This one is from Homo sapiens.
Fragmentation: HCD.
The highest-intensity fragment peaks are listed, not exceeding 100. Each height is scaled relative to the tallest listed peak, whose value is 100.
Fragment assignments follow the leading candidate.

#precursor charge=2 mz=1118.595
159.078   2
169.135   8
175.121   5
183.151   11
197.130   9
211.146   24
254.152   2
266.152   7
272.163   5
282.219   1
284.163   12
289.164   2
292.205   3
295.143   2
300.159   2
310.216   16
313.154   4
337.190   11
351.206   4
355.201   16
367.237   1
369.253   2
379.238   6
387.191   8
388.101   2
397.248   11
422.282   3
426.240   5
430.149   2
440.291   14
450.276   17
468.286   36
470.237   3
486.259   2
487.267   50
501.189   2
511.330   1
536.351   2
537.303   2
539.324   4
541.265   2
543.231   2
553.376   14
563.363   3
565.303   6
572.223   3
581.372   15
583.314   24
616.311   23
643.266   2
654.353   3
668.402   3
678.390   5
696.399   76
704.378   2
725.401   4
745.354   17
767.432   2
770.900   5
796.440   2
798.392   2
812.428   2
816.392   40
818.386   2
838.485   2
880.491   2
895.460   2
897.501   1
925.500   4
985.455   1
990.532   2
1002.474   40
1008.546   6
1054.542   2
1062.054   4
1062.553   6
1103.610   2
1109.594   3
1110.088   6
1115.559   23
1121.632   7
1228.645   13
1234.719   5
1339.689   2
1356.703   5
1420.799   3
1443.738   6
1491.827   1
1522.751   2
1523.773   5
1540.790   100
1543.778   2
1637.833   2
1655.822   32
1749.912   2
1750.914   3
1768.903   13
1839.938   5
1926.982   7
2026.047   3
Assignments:
mz,ion
175.121,y1 +R
289.164,y2 +N
487.267,y4 +PT
616.311,y5 +E
745.354,y6 +E
816.392,y7 +A
1002.474,y8 +W
1115.559,y9 +L
1228.645,y10 +L
1356.703,y11 +Q
1443.738,y12 +S
1540.790,y13 +P
770.900,y13^2
1655.822,y14 +D
1768.903,y15 +L
1839.938,y16 +A
1926.982,y17 +S
2026.047,y18 +V
1062.054,y19^2 +P
211.146,b2 +LP
310.216,b3 +V
397.248,b4 +S
468.286,b5 +A
581.372,b6 +L
696.399,b7 +D
880.491,b9 +PS
1008.546,b10 +Q
1121.632,b11 +L
1234.719,b12 +L
1420.799,b13 +W
1491.827,b14 +A
1749.912,b16 +EE
470.237,y4-17
985.455,y8-17
1339.689,y11-17
1523.773,y13-17
292.205,b3-18
379.238,b4-18
450.276,b5-18
563.363,b6-18
678.390,b7-18
990.532,b10-18
1103.610,b11-18
183.151,a2
282.219,a3
369.253,a4
440.291,a5
553.376,a6
668.402,a7
1109.594,precursor-18^2
1110.088,precursor-17^2
159.078,int. SA
169.135,int. PV-28
197.130,int. PV
254.152,int. SAL-18
266.152,int. PVS-18
272.163,int. SAL
284.163,int. PVS
295.143,int. PSQ-18
300.159,int. ALD
313.154,int. PSQ
355.201,int. PVSA
387.191,int. SALD
426.240,int. PSQL
539.324,int. PSQLL
583.314,int. PVSALD
725.401,int. PSQLLW
1062.553,y19^2 M+1
1750.914,b16 M+1
Putative peptide: LPVSALDPSQLLWAEEPTNR
ID confidence: 0.99
PTMs: none
Theoretical neutral mass: 2235.1535 Da
Explained intensity: 91%
Cleavages seen: 18 of 19
From protein: Phosphatase and actin regulator 2 (PHACTR2, O75167)
Position in protein: 363-382
Taxon: Homo sapiens